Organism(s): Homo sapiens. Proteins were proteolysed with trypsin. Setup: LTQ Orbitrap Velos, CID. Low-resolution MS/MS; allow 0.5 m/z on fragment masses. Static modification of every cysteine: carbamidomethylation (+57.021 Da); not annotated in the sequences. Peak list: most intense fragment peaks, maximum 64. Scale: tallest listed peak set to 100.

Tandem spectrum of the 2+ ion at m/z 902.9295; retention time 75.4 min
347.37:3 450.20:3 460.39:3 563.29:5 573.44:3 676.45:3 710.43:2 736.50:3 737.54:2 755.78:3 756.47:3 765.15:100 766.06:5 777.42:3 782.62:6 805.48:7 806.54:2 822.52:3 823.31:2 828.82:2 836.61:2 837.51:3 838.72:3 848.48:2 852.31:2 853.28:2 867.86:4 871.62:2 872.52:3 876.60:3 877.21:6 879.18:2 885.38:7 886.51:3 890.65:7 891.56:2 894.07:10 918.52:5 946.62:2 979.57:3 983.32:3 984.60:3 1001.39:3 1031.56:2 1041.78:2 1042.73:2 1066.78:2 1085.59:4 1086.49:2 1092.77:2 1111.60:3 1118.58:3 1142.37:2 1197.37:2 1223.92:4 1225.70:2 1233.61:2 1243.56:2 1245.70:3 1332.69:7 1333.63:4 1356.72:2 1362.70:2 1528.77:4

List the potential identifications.
- FEPVSCTFTYLLGDR (prob. 90%)

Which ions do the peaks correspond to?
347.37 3 y_3
450.20 3 n/a
460.39 3 y_4
563.29 5 n/a
573.44 3 y_5
676.45 3 n/a
710.43 2 n/a
736.50 3 y_6
737.54 2 n/a
755.78 3 n/a
756.47 3 n/a
765.15 100 y_13^2
766.06 5 n/a
777.42 3 n/a
782.62 6 n/a
805.48 7 n/a
806.54 2 n/a
822.52 3 n/a
823.31 2 n/a
828.82 2 n/a
836.61 2 n/a
837.51 3 y_7
838.72 3 n/a
848.48 2 n/a
852.31 2 n/a
853.28 2 n/a
867.86 4 n/a
871.62 2 n/a
872.52 3 n/a
876.60 3 n/a
877.21 6 n/a
879.18 2 n/a
885.38 7 n/a
886.51 3 n/a
890.65 7 n/a
891.56 2 n/a
894.07 10 p-18^2
918.52 5 n/a
946.62 2 n/a
979.57 3 n/a
983.32 3 n/a
984.60 3 y_8
1001.39 3 n/a
1031.56 2 n/a
1041.78 2 n/a
1042.73 2 n/a
1066.78 2 n/a
1085.59 4 y_9
1086.49 2 y_9 isotope
1092.77 2 n/a
1111.60 3 n/a
1118.58 3 n/a
1142.37 2 n/a
1197.37 2 n/a
1223.92 4 n/a
1225.70 2 n/a
1233.61 2 n/a
1243.56 2 n/a
1245.70 3 y_10
1332.69 7 y_11
1333.63 4 y_11 isotope
1356.72 2 n/a
1362.70 2 n/a
1528.77 4 y_13

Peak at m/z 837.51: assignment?
The peak at m/z 837.51 is the ion y_7, which here means the last 7 residues (TYLLGDR), charge 1+.